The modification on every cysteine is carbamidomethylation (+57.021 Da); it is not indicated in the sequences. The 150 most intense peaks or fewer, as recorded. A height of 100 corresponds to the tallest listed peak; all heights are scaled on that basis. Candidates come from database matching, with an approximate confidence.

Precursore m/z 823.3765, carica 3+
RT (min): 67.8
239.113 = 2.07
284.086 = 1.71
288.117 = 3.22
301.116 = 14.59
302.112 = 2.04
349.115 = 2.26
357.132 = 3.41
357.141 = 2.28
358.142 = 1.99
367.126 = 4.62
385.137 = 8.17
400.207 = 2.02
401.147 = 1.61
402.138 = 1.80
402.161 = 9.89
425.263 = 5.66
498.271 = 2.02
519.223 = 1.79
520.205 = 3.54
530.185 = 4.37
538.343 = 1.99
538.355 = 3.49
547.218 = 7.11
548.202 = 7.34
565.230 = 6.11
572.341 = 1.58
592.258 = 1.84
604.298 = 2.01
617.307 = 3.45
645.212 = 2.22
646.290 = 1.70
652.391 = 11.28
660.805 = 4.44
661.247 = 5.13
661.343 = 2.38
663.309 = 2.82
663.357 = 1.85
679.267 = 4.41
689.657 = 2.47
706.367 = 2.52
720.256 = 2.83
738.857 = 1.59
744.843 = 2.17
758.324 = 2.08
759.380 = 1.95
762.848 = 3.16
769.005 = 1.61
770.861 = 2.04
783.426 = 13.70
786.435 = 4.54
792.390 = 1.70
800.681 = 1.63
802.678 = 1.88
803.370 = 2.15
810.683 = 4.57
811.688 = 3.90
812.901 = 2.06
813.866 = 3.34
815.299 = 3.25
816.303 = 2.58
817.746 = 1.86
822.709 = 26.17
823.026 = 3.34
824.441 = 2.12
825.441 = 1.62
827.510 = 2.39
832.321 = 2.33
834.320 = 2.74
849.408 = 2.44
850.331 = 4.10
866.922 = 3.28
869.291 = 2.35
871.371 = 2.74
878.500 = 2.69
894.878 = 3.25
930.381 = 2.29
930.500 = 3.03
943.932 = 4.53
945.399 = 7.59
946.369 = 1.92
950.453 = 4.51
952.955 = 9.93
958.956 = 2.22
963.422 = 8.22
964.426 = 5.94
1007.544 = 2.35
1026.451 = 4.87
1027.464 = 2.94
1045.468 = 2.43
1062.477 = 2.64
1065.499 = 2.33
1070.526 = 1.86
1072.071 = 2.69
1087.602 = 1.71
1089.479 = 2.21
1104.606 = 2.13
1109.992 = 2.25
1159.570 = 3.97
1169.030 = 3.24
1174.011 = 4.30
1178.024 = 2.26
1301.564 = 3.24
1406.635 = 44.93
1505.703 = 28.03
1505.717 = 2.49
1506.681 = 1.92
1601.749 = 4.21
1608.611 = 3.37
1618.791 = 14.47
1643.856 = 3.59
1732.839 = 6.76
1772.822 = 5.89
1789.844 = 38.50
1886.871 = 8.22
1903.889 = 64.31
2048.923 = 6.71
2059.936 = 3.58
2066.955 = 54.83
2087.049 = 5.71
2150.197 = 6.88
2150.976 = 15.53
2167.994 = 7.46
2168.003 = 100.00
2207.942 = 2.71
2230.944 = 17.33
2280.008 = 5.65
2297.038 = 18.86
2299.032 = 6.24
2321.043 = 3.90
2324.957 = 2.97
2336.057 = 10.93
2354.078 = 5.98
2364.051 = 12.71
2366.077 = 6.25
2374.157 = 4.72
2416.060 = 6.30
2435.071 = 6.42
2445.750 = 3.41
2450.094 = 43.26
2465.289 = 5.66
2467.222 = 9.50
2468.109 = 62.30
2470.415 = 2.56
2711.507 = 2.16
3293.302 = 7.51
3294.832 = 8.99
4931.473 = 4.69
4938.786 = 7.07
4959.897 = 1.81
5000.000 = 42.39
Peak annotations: 425.263 y3+ +HLR; 538.355 y4+ +I; 652.391 y5+ +N; 783.426 y6+ +M; 930.500 y7+ +F; 1159.570 y9+ +DN; 1406.635 y11+ +SC; 1505.703 y12+ +V; 1618.791 y13+ +L; 1732.839 y14+ +N; 866.922 y14++; 1789.844 y15+ +G; 1903.889 y16+ +N; 2066.955 y17+ +Y; 2168.003 y18+ +T; 2297.038 y19+ +E; 2354.078 y20+ +G; 301.116 b3+ +NGE; 402.161 b4+ +T; 565.230 b5+ +Y; 679.267 b6+ +N; 850.331 b8+ +GN; 963.422 b9+ +L; 1062.477 b10+ +V; 744.843 y12-NH3++; 1601.749 y13-NH3+; 1772.822 y15-NH3+; 1886.871 y16-NH3+; 943.932 y16-NH3++; 2048.923 y17-H2O+; 2150.976 y18-NH3+; 2280.008 y19-NH3+; 2336.057 y20-H2O+; 1169.030 y20-NH3++; 284.086 b3-NH3+; 385.137 b4-NH3+; 547.218 b5-H2O+; 548.202 b5-NH3+; 661.247 b6-H2O+; 832.321 b8-H2O+; 945.399 b9-H2O+; 1045.468 b10-NH3+; 2468.109 prec+; 288.117 internal GET; 964.426 b9+ isotope
Putative peptide: NGETYNGNLVSCDNFMNIHLR 99%
Formula: C103H158N32O35S2 | Mass error: +2.8 ppm | Share of listed intensity explained: 58% | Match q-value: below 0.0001 | Observed mass: 2467.108 Da | Residues the ladder does not order: S11-C12, D13-N14, H19-R21

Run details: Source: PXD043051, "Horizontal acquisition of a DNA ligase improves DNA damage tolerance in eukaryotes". Organism(s): Adineta vaga. Digestion: trypsin. The instrument in this experiment was timsTOF Pro.